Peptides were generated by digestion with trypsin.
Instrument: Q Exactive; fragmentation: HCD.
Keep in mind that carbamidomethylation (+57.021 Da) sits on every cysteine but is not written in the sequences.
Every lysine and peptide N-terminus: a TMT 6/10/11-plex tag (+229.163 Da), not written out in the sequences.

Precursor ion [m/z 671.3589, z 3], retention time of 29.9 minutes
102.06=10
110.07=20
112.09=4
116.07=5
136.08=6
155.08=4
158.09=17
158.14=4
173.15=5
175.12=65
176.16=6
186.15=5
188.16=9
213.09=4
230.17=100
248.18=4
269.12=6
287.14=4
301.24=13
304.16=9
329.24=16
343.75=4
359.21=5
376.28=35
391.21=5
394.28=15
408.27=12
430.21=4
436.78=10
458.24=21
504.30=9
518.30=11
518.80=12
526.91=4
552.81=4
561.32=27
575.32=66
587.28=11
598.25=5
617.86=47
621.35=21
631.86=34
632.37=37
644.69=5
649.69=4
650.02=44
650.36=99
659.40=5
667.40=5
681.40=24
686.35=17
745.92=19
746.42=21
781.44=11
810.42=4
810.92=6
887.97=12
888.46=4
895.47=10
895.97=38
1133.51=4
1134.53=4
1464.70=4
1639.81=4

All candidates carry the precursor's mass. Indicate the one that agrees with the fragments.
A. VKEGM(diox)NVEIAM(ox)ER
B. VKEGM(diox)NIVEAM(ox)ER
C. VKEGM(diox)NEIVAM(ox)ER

B: VKEGM(diox)NIVEAM(ox)ER.

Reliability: 90%
Assignments: 230.17 [tag ion], 650.36 [parent-CH4SO+++ 13C], 575.32 [b6++], 175.12 [y1], 650.02 [parent-CH4SO+++], 632.37 [b7++ 13C], 631.86 [b7++], 681.40 [b8++], 458.24 [y4-CH4SO], 746.42 [b9++ 13C], 745.92 [b9++], 686.35 [y6-CH4SO], 158.09 [y1-NH3], 329.24 [b1], 301.24 [a1], 518.80 [b5++ 13C], 408.27 [b3++], 781.44 [b10++], 587.28 [y5-CH4SO], 518.30 [b5++], 436.78 [b4++], 102.06 [immonium E], 304.16 [y2], 287.14 [y2-NH3], 343.75 [b2++], 112.09 [immonium R-NH3]